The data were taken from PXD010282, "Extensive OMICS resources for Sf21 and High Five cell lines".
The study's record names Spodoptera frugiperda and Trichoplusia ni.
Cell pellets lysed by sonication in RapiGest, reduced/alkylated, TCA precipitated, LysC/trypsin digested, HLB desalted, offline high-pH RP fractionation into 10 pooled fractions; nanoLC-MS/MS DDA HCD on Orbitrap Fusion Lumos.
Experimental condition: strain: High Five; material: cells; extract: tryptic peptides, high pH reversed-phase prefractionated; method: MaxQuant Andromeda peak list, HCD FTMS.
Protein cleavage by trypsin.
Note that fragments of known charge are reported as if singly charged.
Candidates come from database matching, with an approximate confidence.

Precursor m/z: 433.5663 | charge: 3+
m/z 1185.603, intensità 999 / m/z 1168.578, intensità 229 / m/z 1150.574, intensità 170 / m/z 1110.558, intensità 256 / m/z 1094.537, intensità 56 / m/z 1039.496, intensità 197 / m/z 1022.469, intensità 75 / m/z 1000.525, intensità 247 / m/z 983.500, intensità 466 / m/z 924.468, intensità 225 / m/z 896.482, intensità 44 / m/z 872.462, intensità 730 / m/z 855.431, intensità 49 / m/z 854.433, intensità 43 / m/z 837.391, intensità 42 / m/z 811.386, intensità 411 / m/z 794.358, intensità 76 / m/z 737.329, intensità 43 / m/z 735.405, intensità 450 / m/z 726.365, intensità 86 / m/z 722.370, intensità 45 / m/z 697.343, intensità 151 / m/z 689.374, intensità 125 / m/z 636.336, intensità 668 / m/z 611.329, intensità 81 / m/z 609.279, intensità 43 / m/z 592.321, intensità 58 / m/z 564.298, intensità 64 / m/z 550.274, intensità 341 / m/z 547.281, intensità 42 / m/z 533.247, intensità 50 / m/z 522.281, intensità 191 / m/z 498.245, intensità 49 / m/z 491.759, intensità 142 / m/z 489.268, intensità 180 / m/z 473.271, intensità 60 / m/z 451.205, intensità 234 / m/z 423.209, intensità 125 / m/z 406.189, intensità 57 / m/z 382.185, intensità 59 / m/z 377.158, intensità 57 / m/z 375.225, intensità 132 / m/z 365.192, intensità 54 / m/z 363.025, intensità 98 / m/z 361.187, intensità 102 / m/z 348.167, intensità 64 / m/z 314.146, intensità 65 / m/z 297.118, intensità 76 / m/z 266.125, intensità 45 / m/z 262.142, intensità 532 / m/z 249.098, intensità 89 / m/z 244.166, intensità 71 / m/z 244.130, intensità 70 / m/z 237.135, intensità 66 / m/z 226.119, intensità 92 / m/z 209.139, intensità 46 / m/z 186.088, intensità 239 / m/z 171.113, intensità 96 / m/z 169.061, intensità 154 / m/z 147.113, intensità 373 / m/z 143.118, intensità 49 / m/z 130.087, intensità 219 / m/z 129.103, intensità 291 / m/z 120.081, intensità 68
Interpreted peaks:
y1+: 147.113
y2+: 262.142
y3+: 375.225
y4+: 489.268
y5+: 636.336
y6+: 735.405
y7+: 872.462
y8+: 1000.525
y10+: 1185.603
b2+: 171.113
b8+: 924.468
y1-H2O+: 129.103
y1-NH3+: 130.087
y2-H2O+: 244.130
y7-NH3+: 855.431
y8-NH3+: 983.500
y8-H2O++: 491.759
y10-NH3+: 1168.578
a2+: 143.118
int(GQ): 186.088
int(HV-CO): 209.139
int(HV): 237.135
int(QH): 266.125
int(GQQ): 314.146
int(VFN): 361.187
int(QHV): 365.192
int(GQQH): 451.205
int(HVFN): 498.245
immonium F: 120.081
Candidate sequences:
1. IGQQHVFNIDK, probability 0.99
Molecular formula: C58H91N17O17; Theoretical neutral mass: 1297.6779 Da; Precursor mass error: -0.6 ppm; Matched intensity: 66%; Measured neutral mass: 1297.677 Da; Order taken from the database: none